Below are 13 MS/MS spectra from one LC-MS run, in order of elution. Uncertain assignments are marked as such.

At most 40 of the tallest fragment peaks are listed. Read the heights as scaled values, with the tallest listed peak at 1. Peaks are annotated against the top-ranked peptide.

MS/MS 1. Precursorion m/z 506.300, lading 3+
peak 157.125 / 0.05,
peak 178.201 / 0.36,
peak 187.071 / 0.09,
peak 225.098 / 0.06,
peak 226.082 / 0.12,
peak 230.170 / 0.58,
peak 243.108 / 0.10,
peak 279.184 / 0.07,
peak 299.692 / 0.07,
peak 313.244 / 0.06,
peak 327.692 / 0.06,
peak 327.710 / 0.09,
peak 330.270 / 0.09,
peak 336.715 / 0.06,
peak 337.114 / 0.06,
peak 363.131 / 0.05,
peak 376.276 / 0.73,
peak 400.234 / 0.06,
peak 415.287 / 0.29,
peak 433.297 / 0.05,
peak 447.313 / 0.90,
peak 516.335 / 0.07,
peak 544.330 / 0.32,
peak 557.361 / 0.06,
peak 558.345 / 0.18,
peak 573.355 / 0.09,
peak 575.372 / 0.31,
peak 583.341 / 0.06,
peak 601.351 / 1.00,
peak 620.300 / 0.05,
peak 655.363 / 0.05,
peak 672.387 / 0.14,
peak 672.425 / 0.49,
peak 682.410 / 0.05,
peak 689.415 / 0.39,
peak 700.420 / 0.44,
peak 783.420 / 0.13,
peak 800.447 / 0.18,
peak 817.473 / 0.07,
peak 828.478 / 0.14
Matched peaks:
| m/z | ion |
|---|---|
| 187.071 | int GE |
| 230.170 | tag ion |
| 243.108 | int QN |
| 330.270 | a1 |
| 376.276 | y1 |
| 415.287 | b2 |
| 447.313 | y2 |
| 516.335 | a3 |
| 544.330 | b3 |
| 557.361 | y3-H2O |
| 558.345 | y3-NH3 |
| 573.355 | a4 |
| 575.372 | y3 |
| 583.341 | b4-H2O |
| 601.351 | b4 |
| 672.387 | y4-NH3 |
| 672.425 | a5 |
| 682.410 | b5-H2O |
| 689.415 | y4 |
| 700.420 | b5 |
| 800.447 | y5-NH3 |
| 817.473 | y5 |
| 828.478 | b6 |
Likeliest peptide: K[+229.1629]GEGVQNQAK[+229.1629]
Estimated confidence: very likely
Lower-ranked matches: [+229.1629]-KGEGVQNQAK[+229.1629] (long shot)
Too few site-determining ions to place the modification firmly.
Modifications: a TMT 6/10/11-plex tag on K1 and a TMT 6/10/11-plex tag on K10 | Elemental formula: C59[13C]8H115N17[15N]2O20 | Share of listed intensity explained: 82% | Cleavages seen: 8 of 9 | Observed mass: 1515.878 Da | Order taken from the database: K1-G2

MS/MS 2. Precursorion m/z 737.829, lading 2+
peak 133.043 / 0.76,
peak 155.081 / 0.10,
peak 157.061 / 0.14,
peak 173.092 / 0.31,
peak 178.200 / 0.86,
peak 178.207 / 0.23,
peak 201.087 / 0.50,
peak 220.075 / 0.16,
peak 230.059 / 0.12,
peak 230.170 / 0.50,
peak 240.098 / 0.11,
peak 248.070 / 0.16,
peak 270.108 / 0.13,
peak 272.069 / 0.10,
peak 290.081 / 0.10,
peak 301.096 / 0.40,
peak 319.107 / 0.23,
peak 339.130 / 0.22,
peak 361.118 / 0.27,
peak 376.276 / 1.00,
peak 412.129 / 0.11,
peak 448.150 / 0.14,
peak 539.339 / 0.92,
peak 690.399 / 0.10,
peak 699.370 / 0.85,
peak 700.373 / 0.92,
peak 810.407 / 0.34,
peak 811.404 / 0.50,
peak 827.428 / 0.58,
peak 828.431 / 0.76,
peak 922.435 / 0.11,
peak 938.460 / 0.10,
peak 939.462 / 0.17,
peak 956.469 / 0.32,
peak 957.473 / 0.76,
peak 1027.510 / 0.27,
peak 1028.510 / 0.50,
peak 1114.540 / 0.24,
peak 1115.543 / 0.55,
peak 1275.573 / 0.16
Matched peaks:
| m/z | ion |
|---|---|
| 133.043 | immonium C(cam) |
| 173.092 | a2 |
| 201.087 | b2 |
| 220.075 | int C[+57.0215]S-CO |
| 230.059 | int C[+57.0215]S-H2O |
| 230.170 | tag ion |
| 248.070 | int C[+57.0215]S |
| 272.069 | int EC[+57.0215]-H2O |
| 290.081 | int EC[+57.0215] |
| 301.096 | int C[+57.0215]SA-H2O |
| 319.107 | int C[+57.0215]SA |
| 361.118 | b3 |
| 376.276 | y1 |
| 448.150 | b4 |
| 539.339 | y2 |
| 699.370 | y3 |
| 810.407 | y4-NH3 |
| 827.428 | y4 |
| 938.460 | y5-H2O |
| 956.469 | y5 |
| 1027.510 | y6 |
| 1114.540 | y7 |
Likeliest peptide: AEC[+57.0215]SAEQC[+57.0215]YK[+229.1629]
Estimated confidence: near certain
Modifications: carbamidomethylation on C3, carbamidomethylation on C8 and a TMT 6/10/11-plex tag on K10 | Elemental formula: C57[13C]4H96N15[15N]O22S2 | Share of listed intensity explained: 57% | Cleavages seen: 8 of 9 | Observed mass: 1473.643 Da | Order taken from the database: A1-E2

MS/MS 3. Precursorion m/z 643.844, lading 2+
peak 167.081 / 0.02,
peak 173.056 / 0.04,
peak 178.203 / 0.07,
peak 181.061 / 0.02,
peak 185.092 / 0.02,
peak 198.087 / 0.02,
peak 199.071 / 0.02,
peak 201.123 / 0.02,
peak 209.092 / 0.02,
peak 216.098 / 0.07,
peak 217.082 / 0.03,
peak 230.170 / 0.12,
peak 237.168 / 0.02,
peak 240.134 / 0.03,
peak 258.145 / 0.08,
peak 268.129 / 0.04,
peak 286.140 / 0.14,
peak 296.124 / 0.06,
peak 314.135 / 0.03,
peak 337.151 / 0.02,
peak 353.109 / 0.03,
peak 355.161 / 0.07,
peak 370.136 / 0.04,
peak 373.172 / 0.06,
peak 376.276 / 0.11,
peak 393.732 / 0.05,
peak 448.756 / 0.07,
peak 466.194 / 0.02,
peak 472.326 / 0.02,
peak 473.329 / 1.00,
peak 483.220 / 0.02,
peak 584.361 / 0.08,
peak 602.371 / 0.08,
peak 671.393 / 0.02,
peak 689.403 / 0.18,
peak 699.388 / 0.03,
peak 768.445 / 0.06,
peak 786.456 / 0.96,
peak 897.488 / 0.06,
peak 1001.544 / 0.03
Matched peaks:
| m/z | ion |
|---|---|
| 167.081 | int PS-H2O |
| 173.056 | b2 |
| 185.092 | int PS |
| 198.087 | int SQ-H2O |
| 199.071 | int SE-H2O |
| 201.123 | int LS |
| 216.098 | int SQ |
| 217.082 | int SE |
| 230.170 | tag ion |
| 258.145 | a3 |
| 268.129 | b3-H2O |
| 286.140 | b3 |
| 296.124 | int PSE-H2O |
| 314.135 | int PSE |
| 355.161 | b4-H2O |
| 373.172 | b4 |
| 376.276 | y1 |
| 393.732 | y5(2+) |
| 448.756 | y6-H2O(2+) |
| 473.329 | y2 |
| 483.220 | b5-H2O |
| 584.361 | y3-H2O |
| 602.371 | y3 |
| 671.393 | y4-H2O |
| 689.403 | y4 |
| 768.445 | y5-H2O |
| 786.456 | y5 |
| 897.488 | y6-NH3 |
| 1001.544 | y7 |
Likeliest peptide: DGLSQPSEPK[+229.1629]
Estimated confidence: near certain
Modifications: a TMT 6/10/11-plex tag on K10 | Elemental formula: C52[13C]4H92N13[15N]O20 | Share of listed intensity explained: 92% | Cleavages seen: 8 of 9 | Observed mass: 1285.673 Da | Order taken from the database: D1-G2

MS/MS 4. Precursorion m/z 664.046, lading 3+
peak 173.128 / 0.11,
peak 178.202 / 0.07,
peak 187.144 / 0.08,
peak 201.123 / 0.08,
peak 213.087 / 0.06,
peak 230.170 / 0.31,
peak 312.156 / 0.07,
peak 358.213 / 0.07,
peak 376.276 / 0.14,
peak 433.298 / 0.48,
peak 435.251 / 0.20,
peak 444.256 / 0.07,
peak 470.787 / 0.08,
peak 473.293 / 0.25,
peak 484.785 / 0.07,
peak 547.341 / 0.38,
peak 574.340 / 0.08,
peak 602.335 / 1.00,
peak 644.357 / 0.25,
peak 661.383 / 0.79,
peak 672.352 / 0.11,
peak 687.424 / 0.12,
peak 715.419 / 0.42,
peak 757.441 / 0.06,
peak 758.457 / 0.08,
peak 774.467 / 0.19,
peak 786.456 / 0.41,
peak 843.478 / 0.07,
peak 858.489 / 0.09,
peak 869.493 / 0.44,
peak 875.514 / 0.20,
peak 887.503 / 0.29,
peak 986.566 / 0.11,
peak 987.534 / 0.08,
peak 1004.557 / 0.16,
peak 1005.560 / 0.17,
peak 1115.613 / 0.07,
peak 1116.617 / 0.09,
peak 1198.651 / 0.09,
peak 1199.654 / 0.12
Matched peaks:
| m/z | ion |
|---|---|
| 173.128 | int TV-CO |
| 201.123 | int TV |
| 230.170 | tag ion |
| 358.213 | b4(2+) |
| 376.276 | y1 |
| 433.298 | y2 |
| 435.251 | b6-H2O(2+) |
| 444.256 | b6(2+) |
| 473.293 | b2 |
| 484.785 | b7-H2O(2+) |
| 547.341 | y3 |
| 574.340 | a3 |
| 602.335 | b3 |
| 644.357 | y4-NH3 |
| 661.383 | y4 |
| 687.424 | a4 |
| 715.419 | b4 |
| 757.441 | y5-NH3 |
| 758.457 | a5 |
| 774.467 | y5 |
| 786.456 | b5 |
| 858.489 | y6-NH3 |
| 869.493 | b6-H2O |
| 875.514 | y6 |
| 887.503 | b6 |
| 986.566 | b7 |
| 987.534 | y7-NH3 |
| 1004.557 | y7 |
| 1005.560 | y7 M+1 |
| 1115.613 | b8 |
| 1116.617 | b8 M+1 |
| 1198.651 | b9-H2O |
| 1199.654 | b9-H2O M+1 |
Likeliest peptide: K[+229.1629]DEIATVETINNGK[+229.1629]
Estimated confidence: very likely
Lower-ranked matches: [+229.1629]-KDEIATVETINNGK[+229.1629] (long shot)
Too few site-determining ions to place the modification firmly.
Modifications: a TMT 6/10/11-plex tag on K1 and a TMT 6/10/11-plex tag on K14 | Elemental formula: C80[13C]8H150N20[15N]2O29 | Share of listed intensity explained: 93% | Cleavages seen: 12 of 13 | Observed mass: 1989.116 Da | Order taken from the database: K1-D2

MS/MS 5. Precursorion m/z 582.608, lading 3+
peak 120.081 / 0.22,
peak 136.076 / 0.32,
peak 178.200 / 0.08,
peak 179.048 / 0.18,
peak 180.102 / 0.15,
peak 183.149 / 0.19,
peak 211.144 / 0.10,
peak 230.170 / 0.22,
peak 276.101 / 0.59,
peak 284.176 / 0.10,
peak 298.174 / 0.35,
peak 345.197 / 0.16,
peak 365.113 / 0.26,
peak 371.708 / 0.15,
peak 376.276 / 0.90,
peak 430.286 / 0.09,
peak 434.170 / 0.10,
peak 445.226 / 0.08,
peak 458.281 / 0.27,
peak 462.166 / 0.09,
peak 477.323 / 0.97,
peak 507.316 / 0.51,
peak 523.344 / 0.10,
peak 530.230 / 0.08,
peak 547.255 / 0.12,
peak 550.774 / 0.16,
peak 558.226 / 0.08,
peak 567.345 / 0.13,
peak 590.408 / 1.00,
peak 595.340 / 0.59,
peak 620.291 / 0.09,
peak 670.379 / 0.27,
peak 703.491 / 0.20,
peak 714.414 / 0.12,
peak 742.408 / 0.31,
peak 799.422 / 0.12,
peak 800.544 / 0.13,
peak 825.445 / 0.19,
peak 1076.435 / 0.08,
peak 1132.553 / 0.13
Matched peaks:
| m/z | ion |
|---|---|
| 120.081 | immonium F |
| 136.076 | immonium Y |
| 230.170 | tag ion |
| 376.276 | y1 |
| 507.316 | y2 |
| 670.379 | y3 |
| 799.422 | y4 |
| 1076.435 | b9 |
| 1132.553 | y7 |
Likeliest peptide: LM[+15.9949]ESHGFEEYMK[+229.1629]
Estimated confidence: likely
Observed mass: 1744.802 Da

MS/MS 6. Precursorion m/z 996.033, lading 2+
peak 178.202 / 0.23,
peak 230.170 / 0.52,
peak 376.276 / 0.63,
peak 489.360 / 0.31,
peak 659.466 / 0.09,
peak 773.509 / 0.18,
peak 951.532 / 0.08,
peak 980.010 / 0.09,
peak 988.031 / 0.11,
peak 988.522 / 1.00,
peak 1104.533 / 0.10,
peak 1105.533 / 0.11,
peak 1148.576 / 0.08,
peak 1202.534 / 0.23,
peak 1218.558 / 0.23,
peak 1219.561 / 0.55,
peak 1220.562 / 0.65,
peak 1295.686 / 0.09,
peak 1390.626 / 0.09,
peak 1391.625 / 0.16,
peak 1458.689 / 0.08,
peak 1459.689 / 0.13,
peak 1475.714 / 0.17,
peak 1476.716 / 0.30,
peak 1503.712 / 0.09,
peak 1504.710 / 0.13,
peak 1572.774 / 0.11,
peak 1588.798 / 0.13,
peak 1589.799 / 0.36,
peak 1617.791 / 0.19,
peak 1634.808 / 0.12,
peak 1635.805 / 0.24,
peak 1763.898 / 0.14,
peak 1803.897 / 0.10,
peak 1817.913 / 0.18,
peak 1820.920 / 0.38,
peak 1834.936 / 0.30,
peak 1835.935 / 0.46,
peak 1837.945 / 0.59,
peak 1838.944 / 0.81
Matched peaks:
| m/z | ion |
|---|---|
| 230.170 | tag ion |
| 376.276 | y1 |
| 489.360 | y2 |
| 659.466 | y4 |
| 773.509 | y5 |
| 1218.558 | b10 |
Likeliest peptide: RGPC[+57.0215]IIYNEDNGIIK[+229.1629]
Estimated confidence: very likely
Modifications: carbamidomethylation on C4 and a TMT 6/10/11-plex tag on K15 | Elemental formula: C84[13C]4H144N23[15N]O26S | Share of listed intensity explained: 19% | Cleavages seen: 4 of 14 | Observed mass: 1990.051 Da | Order taken from the database: R1-D10, G12-I13

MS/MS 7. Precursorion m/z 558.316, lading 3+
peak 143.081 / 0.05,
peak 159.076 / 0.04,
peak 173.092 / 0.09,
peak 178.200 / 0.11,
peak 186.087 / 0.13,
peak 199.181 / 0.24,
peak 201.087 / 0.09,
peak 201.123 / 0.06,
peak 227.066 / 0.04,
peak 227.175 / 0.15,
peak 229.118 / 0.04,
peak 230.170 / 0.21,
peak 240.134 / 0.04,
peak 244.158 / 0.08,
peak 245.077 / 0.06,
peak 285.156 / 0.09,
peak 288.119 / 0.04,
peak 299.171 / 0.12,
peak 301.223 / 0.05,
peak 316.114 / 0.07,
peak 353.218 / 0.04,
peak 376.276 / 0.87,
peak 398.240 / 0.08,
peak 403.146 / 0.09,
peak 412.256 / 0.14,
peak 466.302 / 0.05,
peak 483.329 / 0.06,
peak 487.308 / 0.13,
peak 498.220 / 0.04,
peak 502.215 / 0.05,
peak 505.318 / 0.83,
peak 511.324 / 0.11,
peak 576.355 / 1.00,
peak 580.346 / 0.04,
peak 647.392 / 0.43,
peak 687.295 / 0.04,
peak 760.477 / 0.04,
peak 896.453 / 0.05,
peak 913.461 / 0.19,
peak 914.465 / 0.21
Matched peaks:
| m/z | ion |
|---|---|
| 230.170 | tag ion |
| 244.158 | y2-H2O(2+) |
| 285.156 | b3 |
| 376.276 | y1 |
| 487.308 | y2-H2O |
| 505.318 | y2 |
Likeliest peptide: IGNSYFK[+229.1629]EEK[+229.1629]
Estimated confidence: toss-up
Observed mass: 1671.926 Da

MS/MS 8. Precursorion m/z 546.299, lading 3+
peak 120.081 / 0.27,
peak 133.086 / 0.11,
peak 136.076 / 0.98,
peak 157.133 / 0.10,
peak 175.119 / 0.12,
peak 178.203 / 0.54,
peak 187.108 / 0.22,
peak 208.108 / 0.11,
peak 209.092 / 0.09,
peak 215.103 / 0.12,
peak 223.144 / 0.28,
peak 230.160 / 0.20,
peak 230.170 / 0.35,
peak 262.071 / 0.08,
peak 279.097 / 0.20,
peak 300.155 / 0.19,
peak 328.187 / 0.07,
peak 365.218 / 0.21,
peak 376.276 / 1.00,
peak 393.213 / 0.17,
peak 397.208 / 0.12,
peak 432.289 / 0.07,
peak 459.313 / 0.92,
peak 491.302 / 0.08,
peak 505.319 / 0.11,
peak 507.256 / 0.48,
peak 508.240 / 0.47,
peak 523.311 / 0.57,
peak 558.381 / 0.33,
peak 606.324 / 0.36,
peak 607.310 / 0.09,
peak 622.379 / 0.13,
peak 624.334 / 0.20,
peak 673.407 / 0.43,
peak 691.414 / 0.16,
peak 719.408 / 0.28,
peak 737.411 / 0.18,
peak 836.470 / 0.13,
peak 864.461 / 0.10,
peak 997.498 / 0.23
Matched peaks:
| m/z | ion |
|---|---|
| 136.076 | immonium Y |
| 187.108 | int DV-CO |
| 208.108 | b2-H2O |
| 209.092 | b2-NH3 |
| 215.103 | int DV |
| 230.170 | tag ion |
| 279.097 | int YD |
| 300.155 | int ALD |
| 328.187 | int LDV |
| 376.276 | y1 |
| 393.213 | b4-NH3 |
| 397.208 | int PALD |
| 459.313 | y2-CH4SO |
| 507.256 | b5-H2O |
| 508.240 | b5-NH3 |
| 523.311 | y2 |
| 558.381 | y3-CH4SO |
| 606.324 | b6-H2O |
| 607.310 | b6-NH3 |
| 622.379 | y3 |
| 624.334 | b6 |
| 673.407 | y4-CH4SO |
| 719.408 | b7-H2O |
| 836.470 | y5-CH4SO |
| 997.498 | b9-H2O |
Likeliest peptide: QPALDVLYDVM[+15.9949]K[+229.1629]
Estimated confidence: very likely
Modifications: oxidation on M11 and a TMT 6/10/11-plex tag on K12 | Elemental formula: C71[13C]4H122N15[15N]O22S | Share of listed intensity explained: 76% | Cleavages seen: 4 of 11 | Observed mass: 1635.875 Da | Order taken from the database: Q1-V6, L7-D9

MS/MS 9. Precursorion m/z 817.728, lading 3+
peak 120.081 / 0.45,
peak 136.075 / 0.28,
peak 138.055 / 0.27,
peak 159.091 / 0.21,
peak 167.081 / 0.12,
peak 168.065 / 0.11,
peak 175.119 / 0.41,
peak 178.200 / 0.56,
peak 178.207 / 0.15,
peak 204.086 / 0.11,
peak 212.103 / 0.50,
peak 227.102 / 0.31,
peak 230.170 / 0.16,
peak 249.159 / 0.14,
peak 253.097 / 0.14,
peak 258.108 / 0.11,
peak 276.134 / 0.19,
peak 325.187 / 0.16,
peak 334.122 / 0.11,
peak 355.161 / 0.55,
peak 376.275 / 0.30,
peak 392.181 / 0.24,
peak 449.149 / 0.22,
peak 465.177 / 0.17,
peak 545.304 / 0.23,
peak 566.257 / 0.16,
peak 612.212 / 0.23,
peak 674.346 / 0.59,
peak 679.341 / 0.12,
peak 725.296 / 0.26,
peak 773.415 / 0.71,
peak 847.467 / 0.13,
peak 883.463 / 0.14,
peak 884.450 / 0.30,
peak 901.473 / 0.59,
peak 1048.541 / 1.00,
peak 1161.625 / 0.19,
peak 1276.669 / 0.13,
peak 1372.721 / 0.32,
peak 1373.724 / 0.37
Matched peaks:
| m/z | ion |
|---|---|
| 120.081 | immonium F |
| 136.075 | immonium Y |
| 159.091 | immonium W |
| 175.119 | y1 |
| 212.103 | int PN |
| 227.102 | int PE |
| 249.159 | a2 |
| 258.108 | int EQ |
| 276.134 | int FQ |
| 325.187 | int PNI |
| 334.122 | int WM[+15.9949] |
| 355.161 | int PEQ |
| 392.181 | b3 |
| 449.149 | int DWM[+15.9949] |
| 465.177 | int YDW |
| 545.304 | y4 |
| 566.257 | int PEQPN |
| 612.212 | int YDWM[+15.9949] |
| 674.346 | y5 |
| 679.341 | int PEQPNI |
| 725.296 | b5 |
| 773.415 | y6 |
| 883.463 | y7-H2O |
| 884.450 | y7-NH3 |
| 901.473 | y7 |
| 1048.541 | y8 |
| 1161.625 | y9 |
| 1372.721 | y11 |
| 1373.724 | y11 M+1 |
Likeliest peptide: IYDWM[+15.9949]PEQPNIFQVEQLER
Estimated confidence: very likely
Modifications: oxidation on M5 | Elemental formula: C111H163N27O34S | Share of listed intensity explained: 81% | Cleavages seen: 10 of 18 | Observed mass: 2450.162 Da | Order taken from the database: I1-D3, W4-M5, P6-Q8, P9-N10, Q16-E18

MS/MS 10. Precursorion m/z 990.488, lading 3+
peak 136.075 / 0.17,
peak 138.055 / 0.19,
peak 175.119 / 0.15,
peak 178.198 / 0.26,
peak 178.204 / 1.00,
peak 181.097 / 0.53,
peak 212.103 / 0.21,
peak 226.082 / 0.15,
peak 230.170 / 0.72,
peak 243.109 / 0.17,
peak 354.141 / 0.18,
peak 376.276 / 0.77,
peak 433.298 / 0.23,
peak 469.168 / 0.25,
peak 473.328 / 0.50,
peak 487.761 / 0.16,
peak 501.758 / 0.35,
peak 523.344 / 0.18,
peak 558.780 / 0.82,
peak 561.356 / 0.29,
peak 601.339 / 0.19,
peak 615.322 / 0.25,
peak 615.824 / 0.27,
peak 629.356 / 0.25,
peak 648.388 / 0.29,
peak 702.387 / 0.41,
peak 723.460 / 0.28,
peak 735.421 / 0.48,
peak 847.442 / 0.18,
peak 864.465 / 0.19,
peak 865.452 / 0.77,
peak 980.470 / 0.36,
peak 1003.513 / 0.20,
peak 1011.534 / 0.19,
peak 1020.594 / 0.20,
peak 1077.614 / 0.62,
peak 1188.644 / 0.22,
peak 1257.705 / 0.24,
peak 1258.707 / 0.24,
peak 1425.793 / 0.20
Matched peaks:
| m/z | ion |
|---|---|
| 136.075 | immonium Y |
| 230.170 | tag ion |
| 376.276 | y1 |
| 433.298 | y2 |
| 501.758 | b6(2+) |
| 558.780 | b7(2+) |
| 561.356 | y4 |
| 601.339 | b3 |
| 615.322 | b8(2+) |
| 615.824 | b8(2+) M+1 |
| 648.388 | y5 |
| 702.387 | b4 |
| 735.421 | y6 |
| 847.442 | b5-H2O |
| 864.465 | y7 |
| 865.452 | b5 |
| 1011.534 | y8 |
Likeliest peptide: [+229.1629]-EIETYHNLLEGGQ[+0.9840]EDFESSGAGK[+229.1629]
Estimated confidence: toss-up
Lower-ranked matches: [+229.1629]-EIETYHNLLEGGQEDFESSGAGK[+229.1629] as its M+1 isotope (long shot)
Deamidation and a 13C precursor both add about 1 Da.
Observed mass: 2968.442 Da

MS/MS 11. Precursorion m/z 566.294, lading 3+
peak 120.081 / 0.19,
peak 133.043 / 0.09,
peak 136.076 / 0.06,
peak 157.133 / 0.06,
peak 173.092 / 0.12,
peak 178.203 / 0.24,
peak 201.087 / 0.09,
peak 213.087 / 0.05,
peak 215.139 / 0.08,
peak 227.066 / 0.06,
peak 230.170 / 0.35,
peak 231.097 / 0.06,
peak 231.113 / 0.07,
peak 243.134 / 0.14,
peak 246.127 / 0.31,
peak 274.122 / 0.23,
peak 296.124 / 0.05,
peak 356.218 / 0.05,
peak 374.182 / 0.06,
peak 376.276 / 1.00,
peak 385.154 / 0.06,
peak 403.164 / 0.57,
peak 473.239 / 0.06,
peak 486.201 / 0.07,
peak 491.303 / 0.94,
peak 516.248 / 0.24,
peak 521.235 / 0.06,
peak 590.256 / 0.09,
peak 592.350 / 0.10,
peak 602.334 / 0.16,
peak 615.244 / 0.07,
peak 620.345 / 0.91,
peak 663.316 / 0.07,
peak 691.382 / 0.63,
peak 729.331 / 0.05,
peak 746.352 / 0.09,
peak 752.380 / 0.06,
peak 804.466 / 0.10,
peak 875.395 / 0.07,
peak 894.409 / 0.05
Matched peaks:
| m/z | ion |
|---|---|
| 120.081 | immonium F |
| 133.043 | a1 |
| 173.092 | int AE-CO |
| 201.087 | int AE |
| 213.087 | int TE-H2O |
| 215.139 | int LE-CO |
| 230.170 | tag ion |
| 231.097 | int TE |
| 243.134 | int LE |
| 246.127 | a2 |
| 274.122 | b2 |
| 356.218 | int LEL |
| 376.276 | y1 |
| 385.154 | b3-H2O |
| 403.164 | b3 |
| 491.303 | y2 |
| 516.248 | b4 |
| 602.334 | y3-H2O |
| 620.345 | y3 |
| 663.316 | b5 |
| 691.382 | y4 |
| 746.352 | b6-H2O |
| 804.466 | y5 |
| 875.395 | b7-H2O |
Likeliest peptide: C[+57.0215]LELFTELAEDK[+229.1629]
Estimated confidence: near certain
Modifications: carbamidomethylation on C1 and a TMT 6/10/11-plex tag on K12 | Elemental formula: C72[13C]4H122N15[15N]O25S | Share of listed intensity explained: 84% | Cleavages seen: 9 of 11 | Observed mass: 1695.860 Da | Order taken from the database: C1-L2, T6-E7

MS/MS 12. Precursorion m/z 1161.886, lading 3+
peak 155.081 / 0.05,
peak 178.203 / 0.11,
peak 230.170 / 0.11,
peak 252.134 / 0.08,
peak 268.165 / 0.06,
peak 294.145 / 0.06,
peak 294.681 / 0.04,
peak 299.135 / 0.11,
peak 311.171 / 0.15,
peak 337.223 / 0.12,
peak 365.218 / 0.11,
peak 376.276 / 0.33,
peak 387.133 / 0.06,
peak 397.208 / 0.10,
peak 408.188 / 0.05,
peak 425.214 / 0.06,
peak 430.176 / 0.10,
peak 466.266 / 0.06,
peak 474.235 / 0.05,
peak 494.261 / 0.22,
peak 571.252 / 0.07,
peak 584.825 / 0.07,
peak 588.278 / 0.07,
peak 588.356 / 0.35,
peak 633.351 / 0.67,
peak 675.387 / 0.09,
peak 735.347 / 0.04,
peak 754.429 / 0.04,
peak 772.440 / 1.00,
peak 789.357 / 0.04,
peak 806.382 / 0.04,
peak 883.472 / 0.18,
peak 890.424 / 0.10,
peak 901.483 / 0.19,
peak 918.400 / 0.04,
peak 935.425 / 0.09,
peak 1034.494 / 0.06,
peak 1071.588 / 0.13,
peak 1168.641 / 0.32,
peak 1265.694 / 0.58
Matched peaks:
| m/z | ion |
|---|---|
| 155.081 | int PG |
| 230.170 | tag ion |
| 252.134 | int PPG |
| 268.165 | int PGI |
| 294.681 | y3(2+) |
| 299.135 | int PSN |
| 365.218 | int PPGI |
| 376.276 | y1 |
| 397.208 | int PGIE |
| 430.176 | int PSNM |
| 494.261 | int PPGIE |
| 584.825 | y9(2+) |
| 588.356 | y3 |
| 633.351 | y10(2+) |
| 675.387 | y4 |
| 754.429 | y5-H2O |
| 772.440 | y5 |
| 883.472 | y6-H2O |
| 901.483 | y6 |
| 1071.588 | y8 |
| 1168.641 | y9 |
| 1265.694 | y10 |
Likeliest peptide: [+229.1629]-VNYFAEVEQM[+15.9949]AFDPSNMPPGIEPSPDK[+229.1629]
Estimated confidence: likely
Lower-ranked matches: [+229.1629]-VNYFAEVEQMAFDPSNM[+15.9949]PPGIEPSPDK[+229.1629] (long shot)
Too few site-determining ions to place the modification firmly.
Observed mass: 3482.636 Da

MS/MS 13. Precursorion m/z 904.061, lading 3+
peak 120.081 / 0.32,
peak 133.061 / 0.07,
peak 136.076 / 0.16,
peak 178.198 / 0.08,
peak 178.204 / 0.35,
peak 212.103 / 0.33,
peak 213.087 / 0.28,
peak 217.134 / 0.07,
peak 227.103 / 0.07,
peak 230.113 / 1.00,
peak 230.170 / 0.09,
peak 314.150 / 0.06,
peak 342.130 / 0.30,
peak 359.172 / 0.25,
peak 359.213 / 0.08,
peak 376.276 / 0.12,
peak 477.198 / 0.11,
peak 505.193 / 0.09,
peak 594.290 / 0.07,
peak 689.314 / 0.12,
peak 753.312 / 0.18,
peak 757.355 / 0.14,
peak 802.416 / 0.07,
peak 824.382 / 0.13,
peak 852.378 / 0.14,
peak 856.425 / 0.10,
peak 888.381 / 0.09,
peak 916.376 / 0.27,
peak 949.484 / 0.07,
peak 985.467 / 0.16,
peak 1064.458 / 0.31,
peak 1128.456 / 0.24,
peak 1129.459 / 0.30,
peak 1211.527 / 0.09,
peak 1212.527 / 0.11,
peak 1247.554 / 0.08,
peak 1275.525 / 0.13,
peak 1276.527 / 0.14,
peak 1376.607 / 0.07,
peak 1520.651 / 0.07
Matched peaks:
| m/z | ion |
|---|---|
| 120.081 | immonium F |
| 133.061 | y1 |
| 136.076 | immonium Y |
| 212.103 | y2-H2O |
| 213.087 | y2-NH3 |
| 230.113 | y2 |
| 230.170 | tag ion |
| 342.130 | int PED |
| 359.172 | int PNF |
| 359.213 | b1 |
| 505.193 | int PEDY |
| 689.314 | b4-CH4SO |
| 753.312 | b4 |
| 852.378 | b5-CH4SO |
| 888.381 | a5 |
| 916.376 | b5 |
| 1064.458 | b7-CH4SO |
| 1128.456 | b7 |
| 1129.459 | b7 M+1 |
| 1211.527 | b8-CH4SO |
| 1212.527 | b8-CH4SO M+1 |
| 1275.525 | b8 |
| 1276.527 | b8 M+1 |
Likeliest peptide: [+229.1629]-EM[+15.9949]SC[+57.0215]YPDFPFPEDYPNFVPN
Estimated confidence: very likely
Modifications: a TMT 6/10/11-plex tag on the N-terminus, oxidation on M2 and carbamidomethylation on C4 | Elemental formula: C122[13C]4H169N24[15N]O38S2 | Share of listed intensity explained: 74% | Cleavages seen: 7 of 19 | Observed mass: 2709.161 Da | Specificity: one end was not made by the enzyme | Order taken from the database: M2-C4, P6-D7, P9-V18

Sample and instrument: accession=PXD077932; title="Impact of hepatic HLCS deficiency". Source species: Mus musculus. The sample was digested using trypsin. Spectra were acquired by HCD fragmentation; the instrument was Orbitrap Fusion Lumos.